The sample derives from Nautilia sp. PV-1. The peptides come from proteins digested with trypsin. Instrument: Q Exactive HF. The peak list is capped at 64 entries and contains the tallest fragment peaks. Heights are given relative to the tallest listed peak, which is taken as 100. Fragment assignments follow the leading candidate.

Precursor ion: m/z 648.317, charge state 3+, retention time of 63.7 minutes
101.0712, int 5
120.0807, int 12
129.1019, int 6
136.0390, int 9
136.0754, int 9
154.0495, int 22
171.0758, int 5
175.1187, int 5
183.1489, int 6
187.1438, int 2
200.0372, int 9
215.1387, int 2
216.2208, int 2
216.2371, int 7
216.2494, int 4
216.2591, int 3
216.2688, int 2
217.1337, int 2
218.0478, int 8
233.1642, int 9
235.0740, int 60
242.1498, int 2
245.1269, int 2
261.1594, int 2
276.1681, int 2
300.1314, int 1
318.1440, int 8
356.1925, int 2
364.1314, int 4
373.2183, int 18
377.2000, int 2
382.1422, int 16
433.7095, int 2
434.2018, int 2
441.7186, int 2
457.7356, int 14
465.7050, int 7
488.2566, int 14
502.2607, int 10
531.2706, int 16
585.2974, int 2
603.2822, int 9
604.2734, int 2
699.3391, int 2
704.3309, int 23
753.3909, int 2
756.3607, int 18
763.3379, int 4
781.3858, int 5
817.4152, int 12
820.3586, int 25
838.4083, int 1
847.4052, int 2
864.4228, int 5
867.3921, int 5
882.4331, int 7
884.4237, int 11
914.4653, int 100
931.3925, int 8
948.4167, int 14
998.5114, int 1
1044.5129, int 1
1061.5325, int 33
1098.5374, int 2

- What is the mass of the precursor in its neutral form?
  With 1.00728 as the proton mass, (m/z − 1.00728) × 3 = 1941.929 Da.

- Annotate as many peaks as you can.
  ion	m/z
y1 +R	175.1187
y2 +T	276.1681
y3 +P	373.2183
y4 +E	502.2607
y6 +NM(ox)	763.3379
y7 +G	820.3586
y8 +Q	948.4167
b2 +IF	261.1594
b6	781.3858
b7 +T	882.4331
b7++	441.7186
y3-NH3	356.1925
y5-CH4SO	585.2974
y6-CH4SO	699.3391
y7-CH4SO	756.3607
y8-CH4SO	884.4237
y8-NH3	931.3925
y8-H2O++	465.7050
b7-H2O	864.4228
a2	233.1642
a6	753.3909
QGN internal	300.1314
imm(Q)	101.0712
imm(F)	120.0807
imm(Y)	136.0754

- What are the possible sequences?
  IFKDNYTLQGNM(ox)EPTR, probability 99%
Probable second peptide in the scan: SM(ox)FPITDAQNR, 2+, precursor 648.31. Ions: b2 235.0740, b3 382.1422, y4 488.2566, y5 603.2822, y6 704.3309, y7 817.4152, y8 914.4653, y9 1061.5325